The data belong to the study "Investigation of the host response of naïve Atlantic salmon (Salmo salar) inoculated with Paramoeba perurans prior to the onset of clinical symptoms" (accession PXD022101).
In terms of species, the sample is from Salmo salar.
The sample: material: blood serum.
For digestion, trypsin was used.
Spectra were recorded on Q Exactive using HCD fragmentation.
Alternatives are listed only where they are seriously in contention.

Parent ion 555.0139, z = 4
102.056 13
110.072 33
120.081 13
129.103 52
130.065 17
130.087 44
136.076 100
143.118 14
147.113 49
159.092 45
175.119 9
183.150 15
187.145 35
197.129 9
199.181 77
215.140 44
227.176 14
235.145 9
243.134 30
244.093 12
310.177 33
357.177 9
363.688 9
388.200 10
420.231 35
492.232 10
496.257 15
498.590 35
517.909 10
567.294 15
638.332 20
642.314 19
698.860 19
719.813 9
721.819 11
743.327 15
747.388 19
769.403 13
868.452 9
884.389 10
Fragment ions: [(147.113, "y1"), (310.177, "y2"), (496.257, "y3"), (567.294, "y4"), (638.332, "y5"), (388.200, "y6^2+"), (743.327, "y12^2+"), (227.176, "b2"), (129.103, "y1-H2O"), (130.087, "y1-NH3"), (199.181, "a2"), (215.140, "int(LE-CO)"), (243.134, "int(LE)"), (244.093, "int(EN)"), (357.177, "int(LEN)"), (102.056, "immonium E"), (110.072, "immonium H"), (136.076, "immonium Y"), (159.092, "immonium W")]
What it could be:
- LLENYVIEQC[+57.0215]TGHAAWYK with a sodium ion in place of a proton (+21.982 Da) (unlocalised) - 40%
- another sequence or form - 60%